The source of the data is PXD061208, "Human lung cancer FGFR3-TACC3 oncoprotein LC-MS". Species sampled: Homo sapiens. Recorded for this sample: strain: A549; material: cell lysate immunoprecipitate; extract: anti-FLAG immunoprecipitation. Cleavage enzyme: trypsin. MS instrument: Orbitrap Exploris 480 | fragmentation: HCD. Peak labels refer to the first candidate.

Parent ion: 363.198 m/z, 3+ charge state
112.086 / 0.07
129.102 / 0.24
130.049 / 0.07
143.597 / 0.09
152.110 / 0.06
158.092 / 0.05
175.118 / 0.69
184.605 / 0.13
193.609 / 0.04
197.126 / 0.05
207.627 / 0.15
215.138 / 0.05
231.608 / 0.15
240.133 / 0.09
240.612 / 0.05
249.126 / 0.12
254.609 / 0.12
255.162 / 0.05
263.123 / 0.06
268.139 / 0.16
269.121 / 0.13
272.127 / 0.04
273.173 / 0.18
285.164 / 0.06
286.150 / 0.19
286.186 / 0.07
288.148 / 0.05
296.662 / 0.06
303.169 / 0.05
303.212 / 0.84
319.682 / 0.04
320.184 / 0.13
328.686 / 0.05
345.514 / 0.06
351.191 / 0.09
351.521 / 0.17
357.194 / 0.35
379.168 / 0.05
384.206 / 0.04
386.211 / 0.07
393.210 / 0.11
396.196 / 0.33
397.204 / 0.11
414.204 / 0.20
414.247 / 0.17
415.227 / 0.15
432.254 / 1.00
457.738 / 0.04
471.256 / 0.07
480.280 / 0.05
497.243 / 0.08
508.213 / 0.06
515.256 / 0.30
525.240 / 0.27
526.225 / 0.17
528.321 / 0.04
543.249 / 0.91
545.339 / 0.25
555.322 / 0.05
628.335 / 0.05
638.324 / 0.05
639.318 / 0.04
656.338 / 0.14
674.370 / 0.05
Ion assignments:
175.12,y1
303.21,y2
152.11,y2^2+
432.25,y3
545.34,y4
273.17,y4^2+
674.37,y5
320.18,y7^3+
286.15,b2
414.20,b3
543.25,b4
272.13,b4^2+
656.34,b5
158.09,y1-NH3
286.19,y2-NH3
143.60,y2-NH3^2+
414.25,y3-H2O
415.23,y3-NH3
207.63,y3-H2O^2+
328.69,y5-H2O^2+
393.21,y6-NH3^2+
471.26,y7-NH3^2+
268.14,b2-H2O
269.12,b2-NH3
396.20,b3-H2O
525.24,b4-H2O
526.23,b4-NH3
263.12,b4-H2O^2+
638.32,b5-H2O
386.21,a3
515.26,a4
628.34,a5
357.19,prec-H2O^3+
285.16,int(RQ)
112.09,R-NH3 immonium
Peptide: ERQELEKR
Confidence: very strong, 99%
PTMs: none | Bond coverage: 7 of 7 | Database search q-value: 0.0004 | Protein match: Targeting protein for Xklp2 (TPX2, Q9ULW0) | Residues: 670-677 | Neutral mass: 1086.572 Da | Order not shown by the fragments: none